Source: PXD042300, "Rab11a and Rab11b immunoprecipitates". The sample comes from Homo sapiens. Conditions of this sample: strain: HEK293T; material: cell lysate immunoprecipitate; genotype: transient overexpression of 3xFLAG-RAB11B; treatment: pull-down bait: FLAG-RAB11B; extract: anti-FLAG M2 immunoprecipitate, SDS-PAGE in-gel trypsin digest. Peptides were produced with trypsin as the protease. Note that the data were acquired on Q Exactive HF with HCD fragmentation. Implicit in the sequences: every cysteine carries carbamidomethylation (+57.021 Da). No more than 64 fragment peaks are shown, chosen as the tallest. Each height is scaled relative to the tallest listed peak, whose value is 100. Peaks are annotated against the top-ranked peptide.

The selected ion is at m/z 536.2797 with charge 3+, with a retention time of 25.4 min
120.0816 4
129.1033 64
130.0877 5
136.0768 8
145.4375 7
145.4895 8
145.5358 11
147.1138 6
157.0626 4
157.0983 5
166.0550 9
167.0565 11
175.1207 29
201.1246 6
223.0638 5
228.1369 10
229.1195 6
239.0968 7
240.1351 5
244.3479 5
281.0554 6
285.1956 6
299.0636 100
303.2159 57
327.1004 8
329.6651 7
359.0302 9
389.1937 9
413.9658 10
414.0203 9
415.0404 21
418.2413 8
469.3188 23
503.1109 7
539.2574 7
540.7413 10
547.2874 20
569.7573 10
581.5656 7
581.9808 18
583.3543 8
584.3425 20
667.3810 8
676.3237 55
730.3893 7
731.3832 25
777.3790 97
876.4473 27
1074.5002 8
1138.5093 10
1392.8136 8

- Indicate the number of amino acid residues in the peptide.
  14 residues in total.

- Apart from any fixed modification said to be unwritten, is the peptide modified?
  Yes, it has deamidation on N6 and oxidation on M7.

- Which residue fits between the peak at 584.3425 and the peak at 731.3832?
  The difference is 147.0407, which corresponds to methionine (M) with oxidation, residue mass 147.0354.

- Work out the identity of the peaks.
  129.1033 → internal GV-CO
157.0983 → internal GV
175.1207 → y1
201.1246 → internal VT
228.1369 → internal GVA
229.1195 → internal IN(deam)
285.1956 → b3
303.2159 → y2
329.6651 → y5-H2O(2+)
389.1937 → y6(2+)
418.2413 → y3
469.3188 → b5
547.2874 → y4
569.7573 → y9(2+)
584.3425 → b6
667.3810 → b7-CH4SO
676.3237 → y5
731.3832 → b7
777.3790 → y6
876.4473 → y7
1138.5093 → y9

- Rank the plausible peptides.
  KGVAIN(deam)M(ox)VTEEDKR
Estimated probability: 99%
Could also be: none

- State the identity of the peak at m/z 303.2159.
  The m/z 303.2159 peak is y2, meaning the last 2 residues (KR), charge 1+.

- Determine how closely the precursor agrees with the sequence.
  The calculated m/z is 536.2750, so the error is +8.7 ppm.